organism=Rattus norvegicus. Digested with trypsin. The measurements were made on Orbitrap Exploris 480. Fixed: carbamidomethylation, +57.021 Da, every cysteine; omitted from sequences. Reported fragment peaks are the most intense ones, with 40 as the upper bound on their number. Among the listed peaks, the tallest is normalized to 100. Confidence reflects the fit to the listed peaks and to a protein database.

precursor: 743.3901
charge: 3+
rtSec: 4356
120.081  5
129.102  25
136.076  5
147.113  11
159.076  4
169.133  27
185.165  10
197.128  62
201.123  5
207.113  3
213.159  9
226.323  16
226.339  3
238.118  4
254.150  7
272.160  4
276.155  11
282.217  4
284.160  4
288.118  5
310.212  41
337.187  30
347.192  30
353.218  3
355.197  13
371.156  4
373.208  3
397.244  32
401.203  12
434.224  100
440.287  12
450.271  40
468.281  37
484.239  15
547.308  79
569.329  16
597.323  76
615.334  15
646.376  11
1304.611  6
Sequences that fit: unassigned